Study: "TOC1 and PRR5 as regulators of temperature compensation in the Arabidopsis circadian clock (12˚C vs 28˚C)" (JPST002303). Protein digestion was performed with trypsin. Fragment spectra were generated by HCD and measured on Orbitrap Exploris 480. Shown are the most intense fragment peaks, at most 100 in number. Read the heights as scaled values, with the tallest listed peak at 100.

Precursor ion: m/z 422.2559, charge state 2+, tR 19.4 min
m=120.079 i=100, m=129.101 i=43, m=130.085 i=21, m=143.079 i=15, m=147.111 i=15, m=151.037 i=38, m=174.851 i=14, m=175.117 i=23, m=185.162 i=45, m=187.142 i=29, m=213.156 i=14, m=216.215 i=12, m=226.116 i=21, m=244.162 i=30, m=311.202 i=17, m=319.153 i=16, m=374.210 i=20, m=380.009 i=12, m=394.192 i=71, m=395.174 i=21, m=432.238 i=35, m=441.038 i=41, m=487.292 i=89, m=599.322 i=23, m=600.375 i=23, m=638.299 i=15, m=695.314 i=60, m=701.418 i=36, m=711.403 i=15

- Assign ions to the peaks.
  y1 +R at 175.12 | y3 +QA at 374.21 | y4 +I at 487.29 | y5 +I at 600.38 | y6 +T at 701.42 | b2 +AA at 143.08 | b3-H2O at 226.12

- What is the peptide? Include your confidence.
  #1 AATIIQAR (99%)

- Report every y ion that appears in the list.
  y1, y3, y4, y5 and y6.

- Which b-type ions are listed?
  b2.